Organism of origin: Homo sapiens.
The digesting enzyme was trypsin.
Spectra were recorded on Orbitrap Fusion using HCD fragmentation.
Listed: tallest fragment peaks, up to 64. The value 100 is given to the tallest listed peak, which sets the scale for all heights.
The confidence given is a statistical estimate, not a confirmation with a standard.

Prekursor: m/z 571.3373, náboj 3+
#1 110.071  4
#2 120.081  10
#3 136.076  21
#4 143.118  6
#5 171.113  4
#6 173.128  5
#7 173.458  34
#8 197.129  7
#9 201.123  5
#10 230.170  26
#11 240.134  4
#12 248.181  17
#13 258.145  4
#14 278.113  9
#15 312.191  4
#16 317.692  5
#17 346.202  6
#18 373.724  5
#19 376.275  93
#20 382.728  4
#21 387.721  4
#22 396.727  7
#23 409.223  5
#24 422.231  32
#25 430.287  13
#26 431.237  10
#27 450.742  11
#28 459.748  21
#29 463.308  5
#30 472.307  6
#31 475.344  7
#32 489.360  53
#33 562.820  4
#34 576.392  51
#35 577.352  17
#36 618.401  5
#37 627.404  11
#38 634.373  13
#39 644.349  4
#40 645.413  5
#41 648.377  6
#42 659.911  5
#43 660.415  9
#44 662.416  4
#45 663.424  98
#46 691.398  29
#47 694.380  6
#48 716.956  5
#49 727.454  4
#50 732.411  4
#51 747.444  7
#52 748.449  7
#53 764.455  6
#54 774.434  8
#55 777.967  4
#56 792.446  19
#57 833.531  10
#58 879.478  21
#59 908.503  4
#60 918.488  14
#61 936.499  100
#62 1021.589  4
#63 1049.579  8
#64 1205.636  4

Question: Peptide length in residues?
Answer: A total of 13 residues.

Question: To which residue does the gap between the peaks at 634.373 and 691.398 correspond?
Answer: gap=57.025; residue=glycine (G); residue mass=57.021

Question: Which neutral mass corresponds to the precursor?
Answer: 1710.990 Da, where the mass equals 3 times (m/z − 1.00728).

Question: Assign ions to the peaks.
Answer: 376.28 is y1, 489.36 is y2, 576.39 is y3, 663.42 is y4, 833.53 is y6, 430.29 is b2, 577.35 is b3, 634.37 is b4, 691.40 is b5, 792.45 is b6, 879.48 is b7, 936.50 is b8, 1049.58 is b9, 645.41 is y4-H2O, 774.43 is b6-H2O, 918.49 is b8-H2O, 1205.64 is b11-H2O, 764.46 is a6, 908.50 is a8, 1021.59 is a9, 143.12 is internal GL-CO, 171.11 is internal GL, 173.13 is internal LS-CO, 201.12 is internal LS, 240.13 is internal SGL-H2O, 258.15 is internal SGL, 120.08 is imm. F, 230.17 is intact tag

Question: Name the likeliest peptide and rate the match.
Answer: (+229.16)-SLFGGTSGLSSLK(+229.16)
Match confidence: almost certain, 99%

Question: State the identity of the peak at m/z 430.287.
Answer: m/z 430.287 corresponds to b2, i.e. the first 2 residues (SL), charge 1+.